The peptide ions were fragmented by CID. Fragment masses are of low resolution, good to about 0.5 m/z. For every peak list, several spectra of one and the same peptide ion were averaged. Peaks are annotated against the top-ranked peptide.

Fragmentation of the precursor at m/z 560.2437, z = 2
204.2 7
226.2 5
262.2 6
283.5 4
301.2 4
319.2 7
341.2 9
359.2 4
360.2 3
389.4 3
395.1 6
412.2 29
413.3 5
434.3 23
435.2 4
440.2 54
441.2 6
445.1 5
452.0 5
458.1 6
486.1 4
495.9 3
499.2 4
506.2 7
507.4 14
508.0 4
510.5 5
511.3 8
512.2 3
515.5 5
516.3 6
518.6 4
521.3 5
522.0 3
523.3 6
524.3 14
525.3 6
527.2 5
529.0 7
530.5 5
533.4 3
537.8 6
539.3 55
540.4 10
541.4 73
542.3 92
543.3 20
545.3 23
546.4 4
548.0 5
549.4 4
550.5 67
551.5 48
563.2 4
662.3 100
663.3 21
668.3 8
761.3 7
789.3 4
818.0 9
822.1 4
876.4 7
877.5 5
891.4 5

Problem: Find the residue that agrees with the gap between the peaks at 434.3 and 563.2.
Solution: The residue mass of glutamate (E) is 129.0, which matches the gap of 128.9.

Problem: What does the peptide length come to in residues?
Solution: 10 residues long.

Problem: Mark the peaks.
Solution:
204.2 y2 +GK
319.2 y3 +D
434.3 y4 +D
563.2 y5 +E
662.3 y6 +V
761.3 y7 +V
876.4 y8 +D
359.2 b3 +END
301.2 y3-H2O
545.3 y5-H2O
226.2 b2-H2O
341.2 b3-H2O
440.2 b4-H2O
539.3 b5-H2O
668.3 b6-H2O
435.2 y4 isotope
540.4 b5-H2O isotope
546.4 y5-H2O isotope
663.3 y6 isotope
877.5 y8 isotope

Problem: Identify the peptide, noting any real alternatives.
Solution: ENDVVEDDGK [0.99]

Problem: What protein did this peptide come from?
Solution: Methionine aminopeptidase 2 (fma2, O60085), residues 22 to 31.

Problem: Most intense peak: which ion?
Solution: Identity of m/z 662.3: y6 - the last 6 residues (VEDDGK), charge 1+.